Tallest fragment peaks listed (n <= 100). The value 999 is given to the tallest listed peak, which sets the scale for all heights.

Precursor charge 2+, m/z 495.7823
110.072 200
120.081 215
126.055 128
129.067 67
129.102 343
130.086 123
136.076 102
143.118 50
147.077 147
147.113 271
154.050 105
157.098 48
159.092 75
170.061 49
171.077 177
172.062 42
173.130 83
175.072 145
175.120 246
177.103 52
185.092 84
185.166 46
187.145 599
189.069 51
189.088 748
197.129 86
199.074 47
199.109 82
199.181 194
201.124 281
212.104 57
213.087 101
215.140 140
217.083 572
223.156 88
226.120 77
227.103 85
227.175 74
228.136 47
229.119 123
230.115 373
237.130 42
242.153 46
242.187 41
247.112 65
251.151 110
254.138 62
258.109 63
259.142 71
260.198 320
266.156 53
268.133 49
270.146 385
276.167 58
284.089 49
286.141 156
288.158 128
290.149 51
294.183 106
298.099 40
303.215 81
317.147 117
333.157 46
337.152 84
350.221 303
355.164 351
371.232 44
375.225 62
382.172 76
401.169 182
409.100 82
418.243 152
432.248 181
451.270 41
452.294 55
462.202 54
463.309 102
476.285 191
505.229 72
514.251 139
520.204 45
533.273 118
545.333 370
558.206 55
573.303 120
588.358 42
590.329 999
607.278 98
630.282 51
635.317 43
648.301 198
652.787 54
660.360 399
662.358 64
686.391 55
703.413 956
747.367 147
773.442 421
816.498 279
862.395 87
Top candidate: SSIINSLTR
Est. probability: 99%
Mods: none; Chemical formula: C41H75N13O15; Theoretical neutral mass: 989.5506 Da; Mass error: -0.5 ppm; Cleavages seen: 6 of 8; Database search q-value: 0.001
Peak labels: a2 = 147.077, b2 = 175.072, y1 = 175.120, y2-NH3 = 259.142, b3-H2O = 270.146, y2 = 276.167, b3 = 288.158, y4 = 476.285, y5-NH3 = 573.303, y5 = 590.329, y6-NH3 = 686.391, y6 = 703.413, y7 = 816.498
Likely interfering peptide: SEIDLGDIK, charge 2, m/z 495.26; its peaks: y1 = 147.113, b2 = 217.083, y2 = 260.198, y3 = 375.225, y4 = 432.248, y5 = 545.333, y6 = 660.360, y7 = 773.442

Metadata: The specimen is from Drosophila melanogaster. The sample: strain: Schneider 2 (S2) cells; material: cultured cells; medium: Sf-900II serum-free medium. Proteins were digested with trypsin.